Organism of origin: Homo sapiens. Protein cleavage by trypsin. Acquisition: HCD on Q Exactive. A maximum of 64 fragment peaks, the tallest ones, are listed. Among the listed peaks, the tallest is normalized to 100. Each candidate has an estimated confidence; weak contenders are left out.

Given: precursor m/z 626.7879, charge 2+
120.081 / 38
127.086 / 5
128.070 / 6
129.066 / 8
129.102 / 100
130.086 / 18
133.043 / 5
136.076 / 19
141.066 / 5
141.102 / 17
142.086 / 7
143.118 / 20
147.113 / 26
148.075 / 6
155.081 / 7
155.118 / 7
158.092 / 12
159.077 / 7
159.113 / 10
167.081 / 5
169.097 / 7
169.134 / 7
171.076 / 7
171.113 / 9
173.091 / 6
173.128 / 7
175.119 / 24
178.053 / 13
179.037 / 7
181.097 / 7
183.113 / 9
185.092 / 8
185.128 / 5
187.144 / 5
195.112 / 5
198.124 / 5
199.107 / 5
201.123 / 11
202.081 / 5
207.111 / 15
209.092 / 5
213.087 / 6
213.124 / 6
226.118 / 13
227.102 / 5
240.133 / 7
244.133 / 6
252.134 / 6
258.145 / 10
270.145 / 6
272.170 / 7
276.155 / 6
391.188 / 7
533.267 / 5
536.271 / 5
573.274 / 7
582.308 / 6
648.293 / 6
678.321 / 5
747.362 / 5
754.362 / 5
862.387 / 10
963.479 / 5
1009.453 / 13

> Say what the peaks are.
147.11 (y(1)); 276.16 (y(2)); 533.27 (y(5)); 648.29 (y(6)); 747.36 (y(7)); 1009.45 (y(9)); 244.13 (b(2)); 391.19 (b(3)); 862.39 (b(8)); 129.10 (y(1)-H2O); 130.09 (y(1)-NH3); 258.15 (y(2)-H2O); 226.12 (b(2)-H2O); 227.10 (b(2)-NH3); 120.08 (immonium F)

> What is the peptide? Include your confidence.
N[Deamidated]KFDVDAADEK 0.95

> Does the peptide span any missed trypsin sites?
1, on the C-terminal side of K2.

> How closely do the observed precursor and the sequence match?
The deviation from the calculated m/z of 626.7882 is -0.5 ppm.

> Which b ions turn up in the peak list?
b2, b3 and b8.